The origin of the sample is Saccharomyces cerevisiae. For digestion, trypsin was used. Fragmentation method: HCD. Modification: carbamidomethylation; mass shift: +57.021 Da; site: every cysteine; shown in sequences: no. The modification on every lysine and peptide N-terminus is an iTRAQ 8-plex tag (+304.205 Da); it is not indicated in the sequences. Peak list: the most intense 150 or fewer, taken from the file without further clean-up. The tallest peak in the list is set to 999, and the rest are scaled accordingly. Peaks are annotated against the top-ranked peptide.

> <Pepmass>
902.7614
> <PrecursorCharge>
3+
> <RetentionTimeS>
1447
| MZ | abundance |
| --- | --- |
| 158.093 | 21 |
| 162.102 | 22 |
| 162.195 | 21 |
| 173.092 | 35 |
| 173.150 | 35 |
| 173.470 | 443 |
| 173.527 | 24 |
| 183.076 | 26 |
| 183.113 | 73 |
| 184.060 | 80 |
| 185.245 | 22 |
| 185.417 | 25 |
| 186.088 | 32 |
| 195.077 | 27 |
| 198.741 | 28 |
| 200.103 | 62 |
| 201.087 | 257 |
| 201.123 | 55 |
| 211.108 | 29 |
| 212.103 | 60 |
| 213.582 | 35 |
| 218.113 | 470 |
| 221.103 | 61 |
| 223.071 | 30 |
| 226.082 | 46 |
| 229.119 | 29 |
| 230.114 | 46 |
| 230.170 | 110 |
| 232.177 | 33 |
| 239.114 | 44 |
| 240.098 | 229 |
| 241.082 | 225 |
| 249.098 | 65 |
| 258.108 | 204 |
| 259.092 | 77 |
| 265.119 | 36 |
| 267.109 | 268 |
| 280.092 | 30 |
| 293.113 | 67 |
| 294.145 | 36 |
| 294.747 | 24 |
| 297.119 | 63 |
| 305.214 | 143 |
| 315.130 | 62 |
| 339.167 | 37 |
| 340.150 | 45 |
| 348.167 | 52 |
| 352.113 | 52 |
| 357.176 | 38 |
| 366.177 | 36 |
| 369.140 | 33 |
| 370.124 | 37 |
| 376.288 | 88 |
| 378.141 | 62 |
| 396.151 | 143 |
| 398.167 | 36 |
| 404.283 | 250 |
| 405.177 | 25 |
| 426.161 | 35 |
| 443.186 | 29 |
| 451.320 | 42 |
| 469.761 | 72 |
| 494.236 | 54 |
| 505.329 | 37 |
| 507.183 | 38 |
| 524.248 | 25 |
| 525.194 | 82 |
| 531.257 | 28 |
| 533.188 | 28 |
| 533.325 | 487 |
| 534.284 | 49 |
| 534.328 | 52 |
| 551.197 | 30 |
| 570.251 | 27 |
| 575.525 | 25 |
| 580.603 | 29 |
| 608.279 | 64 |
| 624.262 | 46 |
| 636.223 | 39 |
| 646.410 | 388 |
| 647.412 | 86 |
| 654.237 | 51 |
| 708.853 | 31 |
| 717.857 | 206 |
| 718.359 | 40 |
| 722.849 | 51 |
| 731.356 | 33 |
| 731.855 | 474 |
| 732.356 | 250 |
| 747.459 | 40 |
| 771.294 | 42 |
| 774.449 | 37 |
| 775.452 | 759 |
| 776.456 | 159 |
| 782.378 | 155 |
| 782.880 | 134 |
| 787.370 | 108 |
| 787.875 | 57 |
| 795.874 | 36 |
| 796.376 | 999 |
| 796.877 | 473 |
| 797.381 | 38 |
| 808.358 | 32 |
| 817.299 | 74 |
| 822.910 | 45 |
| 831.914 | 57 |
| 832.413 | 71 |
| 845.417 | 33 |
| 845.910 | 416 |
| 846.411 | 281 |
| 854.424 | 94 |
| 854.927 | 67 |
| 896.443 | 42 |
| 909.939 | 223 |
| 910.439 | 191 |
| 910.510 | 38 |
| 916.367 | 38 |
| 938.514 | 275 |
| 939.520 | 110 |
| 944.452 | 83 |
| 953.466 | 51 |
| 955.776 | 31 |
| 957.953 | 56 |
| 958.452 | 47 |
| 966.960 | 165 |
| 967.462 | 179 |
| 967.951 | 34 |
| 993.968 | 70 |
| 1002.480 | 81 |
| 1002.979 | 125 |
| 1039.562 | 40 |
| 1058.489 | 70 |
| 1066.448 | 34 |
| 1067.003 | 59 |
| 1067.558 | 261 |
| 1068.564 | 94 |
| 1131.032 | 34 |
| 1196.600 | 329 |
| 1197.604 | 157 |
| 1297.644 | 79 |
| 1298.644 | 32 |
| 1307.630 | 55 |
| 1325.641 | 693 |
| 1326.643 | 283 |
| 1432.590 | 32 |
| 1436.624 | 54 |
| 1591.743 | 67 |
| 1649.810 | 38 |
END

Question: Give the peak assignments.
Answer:
158.09  internal NA-CO
186.09  internal NA
200.10  y2-H2O
201.09  y2-NH3
201.12  internal EV-CO
211.11  internal EV-H2O
218.11  y2
229.12  internal EV
230.11  internal EQ-CO
239.11  internal EH-CO
240.10  internal EQ-H2O
241.08  internal EE-H2O
249.10  internal EH-H2O
258.11  internal EQ
259.09  internal EE
265.12  internal EY-CO
267.11  internal EH
293.11  internal EY
297.12  internal NAE-H2O
305.21  tag ion
315.13  internal NAE
339.17  internal EVQ-H2O
348.17  internal HEV-H2O
357.18  internal EVQ
366.18  internal HEV
376.29  a1
378.14  internal EEH-H2O
396.15  internal EEH
404.28  b1
443.19  internal QNAE
494.24  internal HEVQ
505.33  a2
525.19  internal EEEH
533.33  b2
534.33  b2 isotope
551.20  internal EYEE
646.41  b3
647.41  b3 isotope
722.85  b9-H2O++
731.86  b9++
732.36  b9++ isotope
747.46  a4
775.45  b4
776.46  b4 isotope
787.37  b10-H2O++
787.88  b10-H2O++ isotope
796.38  b10++
796.88  b10++ isotope
797.38  b10++ 2nd isotope
845.91  b11++
846.41  b11++ isotope
909.94  b12++
910.44  b12++ isotope
910.51  a5
938.51  b5
939.52  b5 isotope
957.95  b13-H2O++
958.45  b13-H2O++ isotope
966.96  b13++
967.46  b13++ isotope
967.95  b13++ 2nd isotope
993.97  b14-NH3++
1002.48  b14++
1002.98  b14++ isotope
1039.56  a6
1058.49  b15-NH3++
1067.00  b15++
1067.56  b6
1068.56  b6 isotope
1131.03  b16++
1196.60  b7
1197.60  b7 isotope
1297.64  a8
1298.64  a8 isotope
1307.63  b8-H2O
1325.64  b8
1326.64  b8 isotope
1591.74  b10

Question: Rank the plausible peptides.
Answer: VEIEYEEEHEVQNAEQEVAQ
Certainty: 0.99
Not ruled out: none found

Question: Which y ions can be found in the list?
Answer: y2.